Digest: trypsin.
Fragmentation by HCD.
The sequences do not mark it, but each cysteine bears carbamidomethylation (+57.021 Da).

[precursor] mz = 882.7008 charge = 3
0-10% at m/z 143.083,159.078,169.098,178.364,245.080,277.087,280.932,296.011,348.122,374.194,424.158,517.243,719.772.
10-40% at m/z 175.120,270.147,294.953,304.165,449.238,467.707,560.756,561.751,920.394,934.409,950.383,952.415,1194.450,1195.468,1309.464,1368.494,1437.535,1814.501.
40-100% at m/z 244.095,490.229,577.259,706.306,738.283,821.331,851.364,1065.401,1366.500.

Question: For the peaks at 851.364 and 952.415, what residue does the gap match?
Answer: For a gap of 101.051, the match is threonine (T), with residue mass 101.048.

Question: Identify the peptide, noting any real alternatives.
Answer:
#1 DQFM(+15.99)EAITVSAAGDEDEDESGEER (confidence 99%)

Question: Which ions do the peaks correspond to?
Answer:
143.083 → internal AA
159.078 → internal SA
175.120 → y(1)
244.095 → b(2)
245.080 → internal DE
277.087 → internal M(+15.99)E
304.165 → y(2)
348.122 → internal M(+15.99)EA
424.158 → internal FM(+15.99)E
490.229 → y(4)
577.259 → y(5)
706.306 → y(6)
738.283 → b(6)
821.331 → y(7)
851.364 → b(7)
934.409 → b(8)-H2O
950.383 → y(8)
952.415 → b(8)
1065.401 → y(9)
1194.450 → y(10)
1309.464 → y(11)
1366.500 → y(12)
1437.535 → y(13)

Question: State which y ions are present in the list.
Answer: y1, y2, y4, y5, y6, y7, y8, y9, y10, y11, y12 and y13.

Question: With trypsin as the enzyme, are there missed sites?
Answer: None.

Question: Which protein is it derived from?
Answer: Sodium/calcium exchanger 3 (SLC8A3, P57103), residues 700 to 723.

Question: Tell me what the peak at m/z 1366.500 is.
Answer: That peak, m/z 1366.500, is y(12): the last 12 residues (GDEDEDESGEER), charge 1+.